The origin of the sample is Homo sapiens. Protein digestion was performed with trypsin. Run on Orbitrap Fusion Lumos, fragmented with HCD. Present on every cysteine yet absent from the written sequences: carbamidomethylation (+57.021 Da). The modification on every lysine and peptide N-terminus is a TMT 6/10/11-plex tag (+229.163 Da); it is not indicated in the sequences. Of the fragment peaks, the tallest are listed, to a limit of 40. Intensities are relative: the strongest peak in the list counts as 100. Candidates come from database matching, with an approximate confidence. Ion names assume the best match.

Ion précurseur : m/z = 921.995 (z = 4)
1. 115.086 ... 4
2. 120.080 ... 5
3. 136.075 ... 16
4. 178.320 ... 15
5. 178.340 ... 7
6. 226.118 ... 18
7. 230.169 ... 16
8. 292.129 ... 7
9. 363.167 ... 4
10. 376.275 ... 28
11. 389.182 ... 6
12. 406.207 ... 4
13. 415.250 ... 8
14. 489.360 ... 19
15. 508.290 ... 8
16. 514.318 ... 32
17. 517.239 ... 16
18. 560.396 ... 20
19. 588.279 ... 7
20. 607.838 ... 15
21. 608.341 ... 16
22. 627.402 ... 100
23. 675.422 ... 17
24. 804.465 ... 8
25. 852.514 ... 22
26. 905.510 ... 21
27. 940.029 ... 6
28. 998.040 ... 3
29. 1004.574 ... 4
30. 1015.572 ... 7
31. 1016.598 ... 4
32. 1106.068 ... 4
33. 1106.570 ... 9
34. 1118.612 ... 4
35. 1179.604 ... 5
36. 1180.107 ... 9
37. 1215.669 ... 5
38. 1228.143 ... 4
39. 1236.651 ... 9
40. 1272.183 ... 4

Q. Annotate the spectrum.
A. 120.080 (immonium F), 136.075 (immonium Y), 226.118 (int. PQ), 230.169 (whole tag), 292.129 (int. QY), 363.167 (int. YQA), 376.275 (y1), 389.182 (int. PQY), 415.250 (b2), 489.360 (y2), 514.318 (b3), 517.239 (int. PQYQ), 560.396 (y3), 588.279 (int. PQYQA), 607.838 (y9-NH3++), 608.341 (y9-NH3++ M+1), 627.402 (b4), 675.422 (y4), 804.465 (y5), 852.514 (b6), 905.510 (y6), 1004.574 (y7), 1015.572 (b7), 1106.068 (y15++), 1179.604 (y16++), 1180.107 (y16++ M+1)

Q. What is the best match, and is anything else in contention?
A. NAVIPQYQALFSMDKCELNVTEDALK, 0.99

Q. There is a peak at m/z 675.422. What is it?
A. m/z 675.422 is labelled y4, which refers to the last 4 residues (DALK), charge 1+.

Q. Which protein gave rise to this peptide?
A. ATP-dependent clpX-like chaperone, mitochondrial (CLPX, O76031), residues 523 to 548.

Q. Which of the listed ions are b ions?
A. b2, b3, b4, b6 and b7.

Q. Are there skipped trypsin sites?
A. Uncut after K15; total 1.